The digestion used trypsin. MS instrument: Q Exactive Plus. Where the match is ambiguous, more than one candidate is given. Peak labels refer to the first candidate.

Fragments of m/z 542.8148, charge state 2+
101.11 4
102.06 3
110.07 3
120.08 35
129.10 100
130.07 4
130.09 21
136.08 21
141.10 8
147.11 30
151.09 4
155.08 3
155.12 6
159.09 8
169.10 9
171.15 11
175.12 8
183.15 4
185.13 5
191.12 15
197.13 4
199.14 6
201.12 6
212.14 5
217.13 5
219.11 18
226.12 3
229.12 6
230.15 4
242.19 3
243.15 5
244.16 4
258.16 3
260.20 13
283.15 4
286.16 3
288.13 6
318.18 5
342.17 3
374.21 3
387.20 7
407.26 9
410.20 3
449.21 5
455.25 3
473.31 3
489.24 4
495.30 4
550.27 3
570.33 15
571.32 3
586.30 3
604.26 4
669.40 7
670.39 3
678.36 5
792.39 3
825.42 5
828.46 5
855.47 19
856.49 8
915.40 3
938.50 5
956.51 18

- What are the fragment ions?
  y1-H2O 129.10
immonium F 120.08
y1 147.11
y1-NH3 130.09
immonium Y 136.08
y6 855.47
y7 956.51
y4 570.33
y2 260.20
y3 407.26
immonium W 159.09
y5 669.40
int. TWV 387.20
int. TW 288.13
int. WVY 449.21
b6 825.42
b5 678.36
b7 938.50
b2-H2O 212.14
b2 230.15
a1 101.11
int. TWVY 550.27
int. VYF 410.20
y2-H2O 242.19

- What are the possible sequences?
  KTWVYFLK (very strong)